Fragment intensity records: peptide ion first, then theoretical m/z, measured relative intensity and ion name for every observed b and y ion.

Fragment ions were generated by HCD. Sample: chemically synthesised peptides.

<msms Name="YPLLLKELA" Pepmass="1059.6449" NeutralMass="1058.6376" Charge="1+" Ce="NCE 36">
<peakList>
<pt mz="261.123" intensity="949" ann="b2+"/>
<pt mz="374.207" intensity="999" ann="b3+"/>
<pt mz="460.277" intensity="190" ann="y4+"/>
<pt mz="487.292" intensity="729" ann="b4+"/>
<pt mz="573.361" intensity="90" ann="y5+"/>
<pt mz="600.376" intensity="110" ann="b5+"/>
<pt mz="728.471" intensity="80" ann="b6+"/>
<pt mz="857.513" intensity="150" ann="b7+"/>
</peakList>
</msms>

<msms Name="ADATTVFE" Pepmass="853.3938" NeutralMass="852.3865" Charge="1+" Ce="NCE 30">
<peakList>
<pt mz="148.060" intensity="98" ann="y1+"/>
<pt mz="187.071" intensity="196" ann="b2+"/>
<pt mz="258.108" intensity="529" ann="b3+"/>
<pt mz="295.129" intensity="999" ann="y2+"/>
<pt mz="359.156" intensity="450" ann="b4+"/>
<pt mz="394.197" intensity="98" ann="y3+"/>
<pt mz="460.204" intensity="372" ann="b5+"/>
<pt mz="559.272" intensity="313" ann="b6+"/>
<pt mz="706.341" intensity="78" ann="b7+"/>
</peakList>
</msms>

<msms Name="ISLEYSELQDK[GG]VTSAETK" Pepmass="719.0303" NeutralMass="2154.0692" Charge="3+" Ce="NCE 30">
<peakList>
<pt mz="147.113" intensity="210" ann="y1+"/>
<pt mz="201.123" intensity="919" ann="b2+"/>
<pt mz="248.160" intensity="460" ann="y2+"/>
<pt mz="377.203" intensity="140" ann="y3+"/>
<pt mz="443.250" intensity="120" ann="b4+"/>
<pt mz="448.240" intensity="240" ann="y4+"/>
<pt mz="489.267" intensity="100" ann="y8++"/>
<pt mz="535.272" intensity="460" ann="y5+"/>
<pt mz="546.780" intensity="80" ann="y9++"/>
<pt mz="606.313" intensity="40" ann="b5+"/>
<pt mz="610.810" intensity="90" ann="y10++"/>
<pt mz="636.320" intensity="999" ann="y6+"/>
<pt mz="667.352" intensity="310" ann="y11++"/>
<pt mz="731.873" intensity="100" ann="y12++"/>
<pt mz="735.388" intensity="589" ann="y7+"/>
<pt mz="775.389" intensity="420" ann="y13++"/>
<pt mz="822.388" intensity="50" ann="b7+"/>
<pt mz="856.921" intensity="859" ann="y14++"/>
<pt mz="921.442" intensity="509" ann="y15++"/>
<pt mz="935.472" intensity="50" ann="b8+"/>
<pt mz="954.465" intensity="80" ann="b16++"/>
<pt mz="977.526" intensity="290" ann="y8+"/>
<pt mz="977.984" intensity="350" ann="y16++"/>
<pt mz="1021.500" intensity="539" ann="y17++"/>
<pt mz="1092.553" intensity="599" ann="y9+"/>
<pt mz="1220.612" intensity="460" ann="y10+"/>
<pt mz="1333.696" intensity="260" ann="y11+"/>
<pt mz="1462.738" intensity="70" ann="y12+"/>
<pt mz="1549.770" intensity="110" ann="y13+"/>
</peakList>
</msms>

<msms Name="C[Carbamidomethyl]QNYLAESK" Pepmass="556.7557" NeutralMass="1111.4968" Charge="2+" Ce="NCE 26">
<peakList>
<pt mz="147.113" intensity="110" ann="y1+"/>
<pt mz="234.145" intensity="509" ann="y2+"/>
<pt mz="289.096" intensity="509" ann="b2+"/>
<pt mz="363.187" intensity="200" ann="y3+"/>
<pt mz="403.139" intensity="180" ann="b3+"/>
<pt mz="434.225" intensity="460" ann="y4+"/>
<pt mz="476.740" intensity="40" ann="y8++"/>
<pt mz="547.309" intensity="410" ann="y5+"/>
<pt mz="566.203" intensity="180" ann="b4+"/>
<pt mz="679.287" intensity="80" ann="b5+"/>
<pt mz="710.372" intensity="320" ann="y6+"/>
<pt mz="750.324" intensity="40" ann="b6+"/>
<pt mz="824.415" intensity="999" ann="y7+"/>
<pt mz="879.367" intensity="60" ann="b7+"/>
<pt mz="952.473" intensity="90" ann="y8+"/>
<pt mz="966.399" intensity="20" ann="b8+"/>
</peakList>
</msms>

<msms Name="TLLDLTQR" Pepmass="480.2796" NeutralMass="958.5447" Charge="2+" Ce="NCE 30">
<peakList>
<pt mz="175.119" intensity="110" ann="y1+"/>
<pt mz="215.139" intensity="420" ann="b2+"/>
<pt mz="303.178" intensity="20" ann="y2+"/>
<pt mz="328.223" intensity="20" ann="b3+"/>
<pt mz="404.225" intensity="120" ann="y3+"/>
<pt mz="443.250" intensity="30" ann="b4+"/>
<pt mz="517.309" intensity="270" ann="y4+"/>
<pt mz="632.336" intensity="509" ann="y5+"/>
<pt mz="745.420" intensity="999" ann="y6+"/>
<pt mz="858.504" intensity="30" ann="y7+"/>
</peakList>
</msms>

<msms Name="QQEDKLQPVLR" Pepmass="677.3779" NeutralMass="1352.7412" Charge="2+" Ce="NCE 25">
<peakList>
<pt mz="175.119" intensity="210" ann="y1+"/>
<pt mz="257.124" intensity="230" ann="b2+"/>
<pt mz="288.203" intensity="70" ann="y2+"/>
<pt mz="386.167" intensity="90" ann="b3+"/>
<pt mz="387.271" intensity="20" ann="y3+"/>
<pt mz="427.285" intensity="110" ann="y7++"/>
<pt mz="484.324" intensity="999" ann="y4+"/>
<pt mz="484.798" intensity="130" ann="y8++"/>
<pt mz="501.194" intensity="70" ann="b4+"/>
<pt mz="549.319" intensity="100" ann="y9++"/>
<pt mz="612.383" intensity="549" ann="y5+"/>
<pt mz="613.349" intensity="130" ann="y10++"/>
<pt mz="629.289" intensity="50" ann="b5+"/>
<pt mz="725.467" intensity="470" ann="y6+"/>
<pt mz="742.373" intensity="130" ann="b6+"/>
<pt mz="853.562" intensity="280" ann="y7+"/>
<pt mz="870.432" intensity="170" ann="b7+"/>
<pt mz="968.589" intensity="270" ann="y8+"/>
<pt mz="1097.631" intensity="350" ann="y9+"/>
<pt mz="1179.637" intensity="30" ann="b10+"/>
</peakList>
</msms>

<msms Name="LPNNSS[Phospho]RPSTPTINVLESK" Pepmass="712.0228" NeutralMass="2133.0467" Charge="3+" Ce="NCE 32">
<peakList>
<pt mz="147.113" intensity="375" ann="y1+"/>
<pt mz="211.144" intensity="200" ann="b2+"/>
<pt mz="234.145" intensity="999" ann="y2+"/>
<pt mz="325.187" intensity="87" ann="b3+"/>
<pt mz="363.187" intensity="237" ann="y3+"/>
<pt mz="476.271" intensity="312" ann="y4+"/>
<pt mz="500.787" intensity="575" ann="y9++"/>
<pt mz="575.340" intensity="125" ann="y5+"/>
<pt mz="666.801" intensity="125" ann="b12++"/>
<pt mz="689.383" intensity="437" ann="y6+"/>
<pt mz="780.364" intensity="362" ann="b14++"/>
<pt mz="802.467" intensity="350" ann="y7+"/>
<pt mz="829.898" intensity="287" ann="b15++"/>
<pt mz="903.515" intensity="537" ann="y8+"/>
<pt mz="905.441" intensity="387" ann="y16++"/>
<pt mz="1000.567" intensity="700" ann="y9+"/>
<pt mz="1010.989" intensity="287" ann="y18++"/>
<pt mz="1285.700" intensity="162" ann="y12+"/>
</peakList>
</msms>

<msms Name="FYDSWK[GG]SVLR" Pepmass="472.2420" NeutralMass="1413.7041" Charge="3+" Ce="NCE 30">
<peakList>
<pt mz="175.119" intensity="180" ann="y1+"/>
<pt mz="288.203" intensity="180" ann="y2+"/>
<pt mz="311.139" intensity="70" ann="b2+"/>
<pt mz="358.724" intensity="100" ann="y5++"/>
<pt mz="387.271" intensity="160" ann="y3+"/>
<pt mz="426.166" intensity="60" ann="b3+"/>
<pt mz="451.764" intensity="120" ann="y6++"/>
<pt mz="474.303" intensity="999" ann="y4+"/>
<pt mz="495.280" intensity="70" ann="y7++"/>
<pt mz="513.198" intensity="50" ann="b4+"/>
<pt mz="552.793" intensity="80" ann="y8++"/>
<pt mz="634.325" intensity="40" ann="y9++"/>
<pt mz="699.277" intensity="20" ann="b5+"/>
<pt mz="716.441" intensity="230" ann="y5+"/>
<pt mz="902.521" intensity="60" ann="y6+"/>
<pt mz="989.553" intensity="50" ann="y7+"/>
</peakList>
</msms>

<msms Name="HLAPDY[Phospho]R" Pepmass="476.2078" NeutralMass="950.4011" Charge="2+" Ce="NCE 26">
<peakList>
<pt mz="175.119" intensity="20" ann="y1+"/>
<pt mz="251.150" intensity="739" ann="b2+"/>
<pt mz="315.618" intensity="30" ann="y4++"/>
<pt mz="322.187" intensity="160" ann="b3+"/>
<pt mz="418.149" intensity="330" ann="y2+"/>
<pt mz="533.176" intensity="30" ann="y3+"/>
<pt mz="534.267" intensity="100" ann="b5+"/>
<pt mz="630.228" intensity="420" ann="y4+"/>
<pt mz="701.265" intensity="999" ann="y5+"/>
<pt mz="814.349" intensity="320" ann="y6+"/>
</peakList>
</msms>

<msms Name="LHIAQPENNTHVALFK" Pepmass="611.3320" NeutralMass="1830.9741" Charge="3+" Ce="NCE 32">
<peakList>
<pt mz="147.113" intensity="380" ann="y1+"/>
<pt mz="204.136" intensity="40" ann="y3++"/>
<pt mz="251.150" intensity="999" ann="b2+"/>
<pt mz="294.181" intensity="210" ann="y2+"/>
<pt mz="357.719" intensity="50" ann="y6++"/>
<pt mz="364.234" intensity="370" ann="b3+"/>
<pt mz="407.265" intensity="40" ann="y3+"/>
<pt mz="478.302" intensity="60" ann="y4+"/>
<pt mz="522.285" intensity="60" ann="y9++"/>
<pt mz="563.330" intensity="230" ann="b5+"/>
<pt mz="577.371" intensity="60" ann="y5+"/>
<pt mz="628.313" intensity="80" ann="b11++"/>
<pt mz="635.333" intensity="529" ann="y11++"/>
<pt mz="713.365" intensity="110" ann="b13++"/>
<pt mz="714.430" intensity="100" ann="y6+"/>
<pt mz="769.907" intensity="40" ann="b14++"/>
<pt mz="789.425" intensity="60" ann="b7+"/>
<pt mz="791.423" intensity="70" ann="y14++"/>
<pt mz="1043.563" intensity="90" ann="y9+"/>
<pt mz="1172.606" intensity="40" ann="y10+"/>
<pt mz="1269.659" intensity="250" ann="y11+"/>
</peakList>
</msms>

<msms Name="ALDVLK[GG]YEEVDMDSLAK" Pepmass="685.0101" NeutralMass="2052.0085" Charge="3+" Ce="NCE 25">
<peakList>
<pt mz="147.113" intensity="60" ann="y1+"/>
<pt mz="185.128" intensity="450" ann="b2+"/>
<pt mz="218.150" intensity="80" ann="y2+"/>
<pt mz="300.155" intensity="589" ann="b3+"/>
<pt mz="331.234" intensity="30" ann="y3+"/>
<pt mz="332.670" intensity="10" ann="y6++"/>
<pt mz="390.184" intensity="20" ann="y7++"/>
<pt mz="399.224" intensity="320" ann="b4+"/>
<pt mz="418.266" intensity="100" ann="y4+"/>
<pt mz="439.718" intensity="70" ann="y8++"/>
<pt mz="512.308" intensity="160" ann="b5+"/>
<pt mz="523.779" intensity="30" ann="b8++"/>
<pt mz="533.293" intensity="160" ann="y5+"/>
<pt mz="588.301" intensity="60" ann="b9++"/>
<pt mz="637.835" intensity="10" ann="b10++"/>
<pt mz="650.292" intensity="100" ann="y11++"/>
<pt mz="664.333" intensity="280" ann="y6+"/>
<pt mz="754.446" intensity="150" ann="b6+"/>
<pt mz="771.361" intensity="789" ann="y12++"/>
<pt mz="779.360" intensity="849" ann="y7+"/>
<pt mz="827.903" intensity="889" ann="y13++"/>
<pt mz="877.438" intensity="270" ann="y14++"/>
<pt mz="878.429" intensity="490" ann="y8+"/>
<pt mz="917.509" intensity="70" ann="b7+"/>
<pt mz="934.951" intensity="999" ann="y15++"/>
<pt mz="991.493" intensity="130" ann="y16++"/>
<pt mz="1007.471" intensity="360" ann="y9+"/>
<pt mz="1046.552" intensity="80" ann="b8+"/>
<pt mz="1136.514" intensity="210" ann="y10+"/>
<pt mz="1175.594" intensity="120" ann="b9+"/>
<pt mz="1274.663" intensity="10" ann="b10+"/>
<pt mz="1299.577" intensity="350" ann="y11+"/>
<pt mz="1389.690" intensity="10" ann="b11+"/>
<pt mz="1541.715" intensity="20" ann="y12+"/>
</peakList>
</msms>

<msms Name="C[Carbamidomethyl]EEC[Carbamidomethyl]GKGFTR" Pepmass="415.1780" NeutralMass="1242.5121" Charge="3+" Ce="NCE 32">
<peakList>
<pt mz="175.119" intensity="529" ann="y1+"/>
<pt mz="276.167" intensity="170" ann="y2+"/>
<pt mz="290.081" intensity="80" ann="b2+"/>
<pt mz="304.679" intensity="50" ann="y5++"/>
<pt mz="333.190" intensity="180" ann="y6++"/>
<pt mz="413.205" intensity="410" ann="y7++"/>
<pt mz="419.123" intensity="70" ann="b3+"/>
<pt mz="423.235" intensity="150" ann="y3+"/>
<pt mz="477.727" intensity="160" ann="y8++"/>
<pt mz="480.257" intensity="999" ann="y4+"/>
<pt mz="542.248" intensity="140" ann="y9++"/>
<pt mz="608.352" intensity="110" ann="y5+"/>
<pt mz="665.373" intensity="250" ann="y6+"/>
<pt mz="825.404" intensity="120" ann="y7+"/>
</peakList>
</msms>

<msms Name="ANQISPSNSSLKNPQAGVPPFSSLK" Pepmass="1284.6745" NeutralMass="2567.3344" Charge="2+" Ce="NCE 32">
<peakList>
<pt mz="147.113" intensity="10" ann="y1+"/>
<pt mz="186.087" intensity="30" ann="b2+"/>
<pt mz="314.146" intensity="160" ann="b3+"/>
<pt mz="347.229" intensity="20" ann="y3+"/>
<pt mz="427.230" intensity="40" ann="b4+"/>
<pt mz="434.261" intensity="50" ann="y4+"/>
<pt mz="514.262" intensity="30" ann="b5+"/>
<pt mz="581.329" intensity="10" ann="y5+"/>
<pt mz="611.315" intensity="30" ann="b6+"/>
<pt mz="678.382" intensity="90" ann="y6+"/>
<pt mz="775.435" intensity="999" ann="y7+"/>
<pt mz="874.503" intensity="30" ann="y8+"/>
<pt mz="899.422" intensity="10" ann="b9+"/>
<pt mz="931.525" intensity="60" ann="y9+"/>
<pt mz="1002.562" intensity="40" ann="y10+"/>
<pt mz="1028.047" intensity="70" ann="y20++"/>
<pt mz="1071.563" intensity="50" ann="y21++"/>
<pt mz="1099.538" intensity="20" ann="b11+"/>
<pt mz="1128.105" intensity="10" ann="y22++"/>
<pt mz="1227.673" intensity="160" ann="y12+"/>
<pt mz="1341.716" intensity="110" ann="y13+"/>
<pt mz="1469.811" intensity="20" ann="y14+"/>
<pt mz="1669.927" intensity="10" ann="y16+"/>
<pt mz="1793.914" intensity="70" ann="b18+"/>
</peakList>
</msms>

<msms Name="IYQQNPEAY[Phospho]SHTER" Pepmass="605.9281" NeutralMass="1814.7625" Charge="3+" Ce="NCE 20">
<peakList>
<pt mz="175.119" intensity="20" ann="y1+"/>
<pt mz="277.155" intensity="500" ann="b2+"/>
<pt mz="405.213" intensity="250" ann="b3+"/>
<pt mz="472.187" intensity="20" ann="y7++"/>
<pt mz="533.272" intensity="120" ann="b4+"/>
<pt mz="585.235" intensity="729" ann="y9++"/>
<pt mz="629.300" intensity="40" ann="y5+"/>
<pt mz="642.256" intensity="579" ann="y10++"/>
<pt mz="647.315" intensity="120" ann="b5+"/>
<pt mz="706.286" intensity="410" ann="y11++"/>
<pt mz="770.315" intensity="999" ann="y12++"/>
<pt mz="851.846" intensity="460" ann="y13++"/>
<pt mz="943.367" intensity="40" ann="y7+"/>
<pt mz="1169.462" intensity="60" ann="y9+"/>
</peakList>
</msms>